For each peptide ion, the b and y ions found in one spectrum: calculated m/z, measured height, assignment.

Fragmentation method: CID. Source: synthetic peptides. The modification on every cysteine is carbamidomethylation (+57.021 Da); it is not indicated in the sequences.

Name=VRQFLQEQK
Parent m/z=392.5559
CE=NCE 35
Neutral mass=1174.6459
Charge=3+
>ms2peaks
ion 147.113: 2 <y1>, ion 192.621: 1 <b3++>, ion 202.611: 1 <y3++>, ion 256.177: 3 <b2>, ion 266.156: 11 <b4++>
ion 266.640: 11 <y4++>, ion 275.171: 4 <y2>, ion 322.698: 81 <b5++>, ion 323.182: 81 <y5++>, ion 384.235: 6 <b3>
ion 386.727: 8 <b6++>, ion 404.214: 13 <y3>, ion 451.248: 6 <b7++>, ion 460.745: 1 <y7++>, ion 515.277: 26 <b8++>
ion 531.304: 30 <b4>, ion 532.273: 100 <y4>, ion 538.796: 4 <y8++>, ion 644.388: 8 <b5>, ion 645.357: 7 <y5>
ion 772.446: 1 <b6>, ion 792.425: 1 <y6>, ion 901.489: 1 <b7>

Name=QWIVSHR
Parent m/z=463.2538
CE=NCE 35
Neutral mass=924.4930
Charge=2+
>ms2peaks
ion 175.119: 15 <y1>, ion 249.643: 3 <y4++>, ion 306.185: 11 <y5++>, ion 312.178: 13 <y2>, ion 315.145: 43 <b2>
ion 376.198: 1 <b6++>, ion 399.210: 100 <y3>, ion 399.224: 100 <y6++>, ion 428.229: 25 <b3>, ion 498.278: 71 <y4>
ion 527.298: 7 <b4>, ion 611.362: 98 <y5>, ion 614.330: 4 <b5>, ion 751.389: 6 <b6>, ion 797.442: 4 <y6>

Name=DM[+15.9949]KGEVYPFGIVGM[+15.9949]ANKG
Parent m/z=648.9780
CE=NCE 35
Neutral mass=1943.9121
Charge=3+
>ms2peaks
ion 195.111: 1 <y4++>, ion 196.086: 1 <b3++>, ion 204.134: 2 <y2>, ion 263.070: 1 <b2>, ion 289.118: 1 <b5++>
ion 297.139: 2 <y6++>, ion 318.177: 5 <y3>, ion 338.652: 4 <b6++>, ion 346.673: 6 <y7++>, ion 389.214: 5 <y4>
ion 391.165: 3 <b3>, ion 403.215: 3 <y8++>, ion 420.184: 11 <b7++>, ion 431.726: 4 <y9++>, ion 448.186: 3 <b4>
ion 468.710: 13 <b8++>, ion 505.260: 3 <y10++>, ion 536.250: 14 <y5>, ion 542.244: 25 <b9++>, ion 553.787: 54 <y11++>
ion 570.755: 26 <b10++>, ion 577.229: 15 <b5>, ion 593.271: 58 <y6>, ion 627.297: 89 <b11++>, ion 635.318: 19 <y12++>
ion 676.831: 100 <b12++>, ion 692.340: 29 <y7>, ion 705.342: 18 <b13++>, ion 749.374: 3 <y14++>, ion 778.860: 16 <b14++>
ion 805.424: 7 <y8>, ion 814.378: 19 <b15++>, ion 839.360: 47 <b7>, ion 862.445: 18 <y9>, ion 871.400: 65 <b16++>
ion 915.450: 3 <y17++>, ion 935.447: 2 <b17++>, ion 936.413: 2 <b8>, ion 1009.514: 3 <y10>, ion 1083.482: 6 <b9>
ion 1106.566: 4 <y11>, ion 1140.503: 7 <b10>, ion 1253.587: 5 <b11>, ion 1269.630: 1 <y12>, ion 1352.656: 1 <b12>
ion 1368.698: 1 <y13>, ion 1409.677: 1 <b13>

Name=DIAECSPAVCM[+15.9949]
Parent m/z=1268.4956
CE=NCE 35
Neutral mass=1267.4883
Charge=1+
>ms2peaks
ion 425.152: 3 <y3>, ion 429.198: 1 <b4>, ion 496.189: 2 <y4>, ion 589.229: 2 <b5>, ion 593.242: 63 <y5>
ion 676.261: 4 <b6>, ion 680.274: 19 <y6>, ion 773.313: 1 <b7>, ion 840.305: 12 <y7>, ion 844.351: 16 <b8>
ion 943.419: 100 <b9>, ion 969.347: 13 <y8>, ion 1040.385: 20 <y9>, ion 1103.450: 41 <b10>, ion 1153.469: 2 <y10>

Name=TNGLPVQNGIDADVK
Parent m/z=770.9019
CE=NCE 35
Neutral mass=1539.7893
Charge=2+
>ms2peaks
ion 216.098: 1 <b2>, ion 246.181: 2 <y2>, ion 273.119: 7 <b3>, ion 359.193: 1 <y7++>, ion 361.208: 1 <y3>
ion 386.203: 10 <b4>, ion 416.214: 1 <y8++>, ion 432.245: 2 <y4>, ion 480.243: 1 <y9++>, ion 483.256: 1 <b5>
ion 529.777: 1 <y10++>, ion 547.272: 5 <y5>, ion 578.304: 22 <y11++>, ion 582.325: 2 <b6>, ion 634.846: 3 <y12++>
ion 660.356: 1 <y6>, ion 663.357: 5 <y13++>, ion 710.383: 1 <b7>, ion 717.378: 4 <y7>, ion 720.378: 1 <y14++>
ion 824.426: 1 <b8>, ion 831.421: 6 <y8>, ion 881.448: 1 <b9>, ion 959.479: 6 <y9>, ion 994.532: 2 <b10>
ion 1058.548: 2 <y10>, ion 1109.559: 2 <b11>, ion 1155.600: 100 <y11>, ion 1180.596: 1 <b12>, ion 1268.684: 1 <y12>
ion 1295.623: 5 <b13>, ion 1325.706: 3 <y13>, ion 1394.691: 1 <b14>

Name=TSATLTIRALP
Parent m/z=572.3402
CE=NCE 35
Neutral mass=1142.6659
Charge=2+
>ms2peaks
ion 189.087: 1 <b2>, ion 229.155: 5 <y2>, ion 260.124: 1 <b3>, ion 300.192: 2 <y3>, ion 361.172: 3 <b4>
ion 392.258: 1 <y7++>, ion 422.748: 1 <b8++>, ion 442.782: 1 <y8++>, ion 456.293: 5 <y4>, ion 458.267: 17 <b9++>
ion 474.256: 4 <b5>, ion 478.300: 2 <y9++>, ion 514.809: 100 <b10++>, ion 670.425: 9 <y6>, ion 688.388: 1 <b7>
ion 783.509: 6 <y7>, ion 844.489: 3 <b8>, ion 884.556: 4 <y8>, ion 915.526: 12 <b9>, ion 955.594: 1 <y9>
ion 1028.610: 57 <b10>

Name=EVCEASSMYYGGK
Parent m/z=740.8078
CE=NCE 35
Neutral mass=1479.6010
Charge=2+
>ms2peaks
ion 229.118: 1 <b2>, ion 261.156: 12 <y3>, ion 389.149: 4 <b3>, ion 403.181: 1 <y7++>, ion 424.219: 31 <y4>
ion 446.697: 1 <y8++>, ion 482.216: 1 <y9++>, ion 518.192: 5 <b4>, ion 546.737: 1 <y10++>, ion 587.282: 38 <y5>
ion 589.229: 13 <b5>, ion 626.752: 90 <y11++>, ion 676.261: 11 <b6>, ion 676.286: 11 <y12++>, ion 718.323: 28 <y6>
ion 763.293: 3 <b7>, ion 805.355: 61 <y7>, ion 892.387: 100 <y8>, ion 894.333: 7 <b8>, ion 963.424: 55 <y9>
ion 1057.396: 8 <b9>, ion 1092.467: 30 <y10>, ion 1220.460: 8 <b10>, ion 1252.497: 15 <y11>, ion 1277.481: 2 <b11>
ion 1334.503: 1 <b12>, ion 1351.566: 1 <y12>

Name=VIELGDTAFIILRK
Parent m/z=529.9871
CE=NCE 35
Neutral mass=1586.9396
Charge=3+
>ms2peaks
ion 208.653: 1 <y3++>, ion 213.160: 10 <b2>, ion 265.195: 1 <y4++>, ion 303.214: 1 <y2>, ion 321.737: 1 <y5++>
ion 342.202: 4 <b3>, ion 395.271: 3 <y6++>, ion 416.298: 1 <y3>, ion 455.286: 5 <b4>, ion 481.313: 1 <y8++>
ion 512.308: 28 <b5>, ion 567.338: 15 <y10++>, ion 623.880: 16 <y11++>, ion 627.335: 1 <b6>, ion 642.466: 2 <y5>
ion 688.401: 100 <y12++>, ion 721.424: 1 <b13++>, ion 728.383: 4 <b7>, ion 744.943: 5 <y13++>, ion 789.535: 1 <y6>
ion 799.420: 2 <b8>, ion 860.572: 1 <y7>, ion 946.488: 1 <b9>, ion 961.619: 1 <y8>, ion 1059.572: 1 <b10>
ion 1076.646: 1 <y9>, ion 1172.656: 1 <b11>, ion 1246.752: 1 <y11>

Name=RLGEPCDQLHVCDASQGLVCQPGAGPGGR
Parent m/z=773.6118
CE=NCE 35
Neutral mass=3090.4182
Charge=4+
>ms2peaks
ion 222.122: 1 <y5++>, ion 232.140: 1 <y2>, ion 270.192: 2 <b2>, ion 286.151: 2 <y7++>, ion 289.162: 6 <y3>
ion 327.214: 2 <b3>, ion 334.677: 8 <y8++>, ion 357.174: 3 <b6++>, ion 386.215: 7 <y4>, ion 398.707: 5 <y9++>
ion 402.861: 1 <b10+++>, ion 443.236: 15 <y5>, ion 456.257: 3 <b4>, ion 478.716: 8 <b8++>, ion 478.722: 8 <y10++>
ion 489.227: 2 <b12+++>, ion 514.273: 11 <y6>, ion 527.570: 7 <b13+++>, ion 528.256: 9 <y11++>, ion 535.258: 1 <b9++>
ion 551.249: 2 <b14+++>, ion 553.309: 2 <b5>, ion 571.295: 10 <y7>, ion 580.259: 5 <b15+++>, ion 584.798: 5 <y12++>
ion 613.309: 7 <y13++>, ion 622.946: 8 <b16+++>, ion 641.953: 24 <b17+++>, ion 653.322: 7 <b11++>, ion 668.347: 63 <y8>
ion 674.979: 9 <y20+++>, ion 677.338: 5 <y14++>, ion 679.647: 28 <b18+++>, ion 712.670: 32 <b19+++>, ion 712.674: 32 <y21+++>
ion 713.340: 21 <b6>, ion 720.854: 19 <y15++>, ion 733.337: 10 <b12++>, ion 755.360: 57 <y22+++>, ion 756.373: 100 <y16++>
ion 790.851: 9 <b13++>, ion 793.702: 6 <y23+++>, ion 796.406: 11 <y9>, ion 808.700: 12 <b21+++>, ion 813.886: 7 <y17++>
ion 826.369: 10 <b14++>, ion 828.367: 8 <b7>, ion 847.046: 8 <y24+++>, ion 860.058: 16 <b23+++>, ion 869.885: 4 <b15++>
ion 879.397: 8 <y25+++>, ion 883.737: 24 <b24+++>, ion 893.902: 8 <y18++>, ion 902.744: 10 <b25+++>, ion 922.411: 9 <y26+++>
ion 933.915: 15 <b16++>, ion 935.095: 9 <b26+++>, ion 941.418: 10 <y27+++>, ion 943.436: 6 <y19++>, ion 954.102: 8 <b27+++>
ion 956.425: 23 <b8>, ion 956.437: 23 <y10>, ion 962.425: 26 <b17++>, ion 973.109: 5 <b28+++>, ion 1011.965: 11 <y20++>
ion 1018.967: 39 <b18++>, ion 1055.505: 15 <y11>, ion 1068.502: 39 <b19++>, ion 1068.507: 39 <y21++>, ion 1069.510: 30 <b9>
ion 1132.537: 5 <y22++>, ion 1148.517: 5 <b20++>, ion 1168.589: 4 <y12>, ion 1206.568: 2 <b10>, ion 1212.546: 20 <b21++>
ion 1225.611: 1 <y13>, ion 1289.583: 2 <b23++>, ion 1305.637: 1 <b11>, ion 1325.102: 1 <b24++>, ion 1383.113: 1 <y26++>
ion 1411.624: 1 <y27++>

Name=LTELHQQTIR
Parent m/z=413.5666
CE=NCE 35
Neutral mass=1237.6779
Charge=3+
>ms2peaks
ion 144.605: 1 <y2++>, ion 175.119: 2 <y1>, ion 195.129: 1 <y3++>, ion 215.139: 18 <b2>, ion 259.158: 1 <y4++>
ion 288.203: 1 <y2>, ion 297.666: 1 <b5++>, ion 323.188: 2 <y5++>, ion 344.182: 1 <b3>, ion 361.695: 1 <b6++>
ion 389.251: 2 <y3>, ion 391.717: 11 <y6++>, ion 448.259: 16 <y7++>, ion 457.266: 1 <b4>, ion 476.248: 1 <b8++>
ion 512.780: 81 <y8++>, ion 517.309: 2 <y4>, ion 532.790: 1 <b9++>, ion 563.304: 100 <y9++>, ion 594.325: 1 <b5>
ion 645.368: 3 <y5>, ion 722.383: 1 <b6>, ion 782.427: 1 <y6>, ion 850.442: 1 <b7>, ion 895.511: 1 <y7>
ion 951.489: 1 <b8>

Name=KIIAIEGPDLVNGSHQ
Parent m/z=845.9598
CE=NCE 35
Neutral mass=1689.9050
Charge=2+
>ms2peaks
ion 242.186: 1 <b2>, ion 284.135: 1 <y2>, ion 355.270: 4 <b3>, ion 371.167: 3 <y3>, ion 426.307: 6 <b4>
ion 428.189: 4 <y4>, ion 435.209: 1 <y8++>, ion 469.271: 3 <b9++>, ion 512.246: 3 <y10++>, ion 525.813: 4 <b10++>
ion 539.392: 18 <b5>, ion 542.232: 12 <y5>, ion 575.348: 2 <b11++>, ion 632.369: 2 <b12++>, ion 633.310: 3 <y12++>
ion 641.300: 9 <y6>, ion 668.434: 27 <b6>, ion 668.828: 27 <y13++>, ion 704.396: 2 <b14++>, ion 725.370: 22 <y14++>
ion 725.456: 22 <b7>, ion 754.384: 24 <y7>, ion 772.925: 100 <b15++>, ion 781.912: 31 <y15++>, ion 822.508: 8 <b8>
ion 869.411: 2 <y8>, ion 937.535: 10 <b9>, ion 966.464: 26 <y9>, ion 1023.485: 60 <y10>, ion 1050.619: 8 <b10>
ion 1149.688: 14 <b11>, ion 1152.528: 37 <y11>, ion 1263.731: 5 <b12>, ion 1265.612: 11 <y12>, ion 1320.752: 3 <b13>
ion 1336.649: 15 <y13>, ion 1407.784: 6 <b14>, ion 1449.733: 7 <y14>, ion 1544.843: 15 <b15>, ion 1562.817: 2 <y15>

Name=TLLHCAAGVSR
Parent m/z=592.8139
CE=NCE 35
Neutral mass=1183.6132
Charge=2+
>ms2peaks
ion 175.119: 1 <y1>, ion 215.139: 9 <b2>, ion 245.143: 1 <y5++>, ion 262.151: 6 <y2>, ion 280.661: 1 <y6++>
ion 328.223: 2 <b3>, ion 360.677: 1 <y7++>, ion 361.219: 2 <y3>, ion 384.197: 1 <b7++>, ion 418.241: 14 <y4>
ion 429.206: 100 <y8++>, ion 462.242: 1 <b9++>, ion 465.282: 22 <b4>, ion 485.748: 83 <y9++>, ion 489.278: 17 <y5>
ion 505.758: 1 <b10++>, ion 542.290: 9 <y10++>, ion 560.315: 31 <y6>, ion 625.313: 12 <b5>, ion 696.350: 8 <b6>
ion 720.346: 98 <y7>, ion 767.387: 9 <b7>, ion 824.408: 3 <b8>, ion 857.405: 54 <y8>, ion 923.477: 9 <b9>
ion 970.489: 20 <y9>, ion 1010.509: 2 <b10>, ion 1083.573: 1 <y10>

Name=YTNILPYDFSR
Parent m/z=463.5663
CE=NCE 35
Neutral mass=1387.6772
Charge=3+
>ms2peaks
ion 131.579: 1 <y2++>, ion 175.119: 1 <y1>, ion 205.113: 1 <y3++>, ion 262.151: 6 <y2>, ion 265.118: 3 <b2>
ion 344.158: 1 <y5++>, ion 379.161: 4 <b3>, ion 392.685: 100 <y6++>, ion 409.219: 11 <y3>, ion 449.227: 15 <y7++>
ion 492.245: 30 <b4>, ion 524.246: 26 <y4>, ion 562.790: 32 <y9++>, ion 605.329: 34 <b5>, ion 613.314: 1 <y10++>
ion 687.310: 6 <y5>, ion 702.382: 12 <b6>, ion 784.362: 24 <y6>, ion 865.445: 1 <b7>, ion 897.446: 1 <y7>
ion 980.472: 1 <b8>